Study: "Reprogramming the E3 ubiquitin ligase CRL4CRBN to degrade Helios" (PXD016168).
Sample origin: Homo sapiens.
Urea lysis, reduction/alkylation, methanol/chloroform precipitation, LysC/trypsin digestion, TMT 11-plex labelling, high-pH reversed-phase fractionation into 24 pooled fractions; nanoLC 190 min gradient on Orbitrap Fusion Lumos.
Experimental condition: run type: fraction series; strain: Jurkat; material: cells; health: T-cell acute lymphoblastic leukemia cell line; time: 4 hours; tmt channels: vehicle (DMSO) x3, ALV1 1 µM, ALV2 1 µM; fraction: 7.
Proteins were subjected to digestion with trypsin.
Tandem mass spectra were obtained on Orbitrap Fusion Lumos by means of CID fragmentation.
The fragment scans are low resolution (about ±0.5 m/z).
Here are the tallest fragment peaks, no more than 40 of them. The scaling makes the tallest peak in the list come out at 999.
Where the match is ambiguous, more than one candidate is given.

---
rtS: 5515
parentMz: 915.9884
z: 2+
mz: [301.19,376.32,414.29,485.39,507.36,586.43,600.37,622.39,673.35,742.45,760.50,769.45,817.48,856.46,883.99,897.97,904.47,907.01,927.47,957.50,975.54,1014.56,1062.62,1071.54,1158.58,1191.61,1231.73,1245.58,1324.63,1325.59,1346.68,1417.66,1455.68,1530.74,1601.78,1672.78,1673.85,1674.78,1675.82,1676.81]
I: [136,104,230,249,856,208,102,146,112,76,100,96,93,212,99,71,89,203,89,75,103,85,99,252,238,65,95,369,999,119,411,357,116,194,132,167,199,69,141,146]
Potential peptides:
- (+229.16)-ALATSSGSASFDMK(+229.16): confident, 99%
Formula: C73[13C]8H133N17[15N]2O26S
Share of listed intensity explained: 84%
Cleavages seen: 13 of 13
Source protein: Pseudouridine-5'-phosphatase (PUDP, Q08623)
Interpreted peaks: b1 301.19, y1 376.32, b2 414.29, b3 485.39, y2 507.36, b4 586.43, y3 622.39, b5 673.35, b6-H2O 742.45, b6 760.50, y4 769.45, b7 817.48, y5 856.46, b8 904.47, parent-H2O++ 907.01, y6 927.47, b9-H2O 957.50, b9 975.54, y7 1014.56, b10 1062.62, y8 1071.54, y9 1158.58, b11-H2O 1191.61, y10 1245.58, b12 1324.63, b12 iso1 1325.59, y11 1346.68, y12 1417.66, b13 1455.68, y13 1530.74